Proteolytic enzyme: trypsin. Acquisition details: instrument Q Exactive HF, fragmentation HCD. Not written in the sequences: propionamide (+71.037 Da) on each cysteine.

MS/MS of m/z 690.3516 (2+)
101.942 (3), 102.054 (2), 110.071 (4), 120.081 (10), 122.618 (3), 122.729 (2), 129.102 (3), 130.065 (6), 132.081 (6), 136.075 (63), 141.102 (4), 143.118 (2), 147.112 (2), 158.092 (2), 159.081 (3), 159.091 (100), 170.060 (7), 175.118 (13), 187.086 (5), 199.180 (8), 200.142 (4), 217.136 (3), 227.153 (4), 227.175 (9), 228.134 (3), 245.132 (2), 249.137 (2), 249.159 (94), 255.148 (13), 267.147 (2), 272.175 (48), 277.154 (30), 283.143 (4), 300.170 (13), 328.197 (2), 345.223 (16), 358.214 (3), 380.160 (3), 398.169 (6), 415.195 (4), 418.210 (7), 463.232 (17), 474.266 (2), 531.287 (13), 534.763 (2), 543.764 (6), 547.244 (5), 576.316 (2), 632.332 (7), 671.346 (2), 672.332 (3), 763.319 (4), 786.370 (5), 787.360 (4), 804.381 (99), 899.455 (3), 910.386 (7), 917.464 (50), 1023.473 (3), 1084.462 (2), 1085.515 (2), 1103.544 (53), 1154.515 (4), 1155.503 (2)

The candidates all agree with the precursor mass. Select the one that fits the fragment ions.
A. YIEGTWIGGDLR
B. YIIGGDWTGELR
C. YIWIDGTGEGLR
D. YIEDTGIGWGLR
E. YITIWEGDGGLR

C, i.e. YIWIDGTGEGLR. Tally of matched b and y ions: 3 for A, 4 for B, 11 for C, 4 for D and 4 for E.

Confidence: 99%
Assignments: 159.091 -> imm(W) | 804.381 -> y8 | 249.159 -> a2 | 136.075 -> imm(Y) | 1103.544 -> y10 | 917.464 -> y9 | 272.175 -> internal-IW-CO | 277.154 -> b2 | 463.232 -> b3 | 345.223 -> y3 | 300.170 -> internal-IW | 175.118 -> y1 | 531.287 -> y5 | 632.332 -> y6 | 543.764 -> y10-NH3^2+ | 786.370 -> y8-H2O | 787.360 -> y8-NH3 | 415.195 -> internal-WID | 672.332 -> y7-NH3 | 899.455 -> y9-H2O | 576.316 -> b4 | 671.346 -> y7-H2O | 474.266 -> y4 | 158.092 -> y1-NH3 | 328.197 -> y3-NH3 | 102.054 -> imm(E)